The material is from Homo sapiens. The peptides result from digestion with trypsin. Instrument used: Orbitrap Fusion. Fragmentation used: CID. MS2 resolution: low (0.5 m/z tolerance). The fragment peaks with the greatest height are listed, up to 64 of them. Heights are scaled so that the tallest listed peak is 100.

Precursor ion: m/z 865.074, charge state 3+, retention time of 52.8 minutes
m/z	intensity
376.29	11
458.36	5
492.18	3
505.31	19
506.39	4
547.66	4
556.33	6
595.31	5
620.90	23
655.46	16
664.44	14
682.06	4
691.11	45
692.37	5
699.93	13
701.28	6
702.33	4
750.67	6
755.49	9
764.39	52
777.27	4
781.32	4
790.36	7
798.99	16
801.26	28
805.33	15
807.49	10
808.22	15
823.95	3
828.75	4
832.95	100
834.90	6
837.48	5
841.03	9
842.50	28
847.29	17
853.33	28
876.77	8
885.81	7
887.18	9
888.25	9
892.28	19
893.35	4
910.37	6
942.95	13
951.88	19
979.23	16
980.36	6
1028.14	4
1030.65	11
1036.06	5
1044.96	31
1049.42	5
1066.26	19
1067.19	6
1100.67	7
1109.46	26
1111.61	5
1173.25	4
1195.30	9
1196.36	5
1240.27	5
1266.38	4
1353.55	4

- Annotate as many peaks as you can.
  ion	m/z
y1	376.29
y2	505.31
y3	691.11
y4	805.33
y5	892.28
y7	1066.26
y8	1195.30
y9	1266.38
y10	1353.55
b3	595.31
b5	781.32
b6	910.37
b8^2	556.33
b9	1240.27
b9^2	620.90
b10^2	664.44
b11^2	699.93
b12^2	764.39
b13^2	808.22
b16^2	951.88
b17^2	1044.96
b18^2	1109.46
y7-17	1049.42
b16-18^2	942.95
y12^2 or b13-18^2	798.99
y13^2 or b14-18^2	842.50
y6 or b7-18	979.23
y2+i	506.39
y5+i	893.35
y7+i	1067.19
y8+i	1196.36

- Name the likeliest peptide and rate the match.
  (tmt)-LDHGEESNESAESSSNWEK(tmt) (99%)

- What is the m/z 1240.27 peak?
  Assignment for m/z 1240.27: b9, i.e. the first 9 residues (LDHGEESNE), charge 1+.